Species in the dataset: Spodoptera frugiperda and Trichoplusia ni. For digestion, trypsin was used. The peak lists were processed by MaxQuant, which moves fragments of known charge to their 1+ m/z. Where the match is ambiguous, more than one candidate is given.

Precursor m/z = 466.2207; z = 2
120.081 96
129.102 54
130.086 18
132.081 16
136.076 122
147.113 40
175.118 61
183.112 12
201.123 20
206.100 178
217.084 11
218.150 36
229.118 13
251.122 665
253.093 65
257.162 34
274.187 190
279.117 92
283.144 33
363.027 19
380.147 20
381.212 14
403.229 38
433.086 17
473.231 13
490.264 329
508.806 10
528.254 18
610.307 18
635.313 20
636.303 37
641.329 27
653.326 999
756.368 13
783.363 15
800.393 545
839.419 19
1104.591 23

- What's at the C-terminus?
  R, that is, arginine.

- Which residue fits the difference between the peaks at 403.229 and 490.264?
  Spacing 87.035 -> serine (S), residue mass 87.032.

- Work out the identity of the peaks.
  - imm(F), 120.08
- imm(Y), 136.08
- y(1)+, 175.12
- int. EV-CO, 201.12
- int. SE, 217.08
- int. EV, 229.12
- a(2)+, 251.12
- y(2)-NH3+, 257.16
- y(2)+, 274.19
- b(2)+, 279.12
- int. YSE, 380.15
- y(3)+, 403.23
- y(4)-NH3+, 473.23
- y(4)+, 490.26
- y(5)-H2O+, 635.31
- y(5)-NH3+, 636.30
- y(5)+, 653.33
- y(6)-NH3+, 783.36
- y(6)+, 800.39

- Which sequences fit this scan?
  - MFYSEVR (0.99)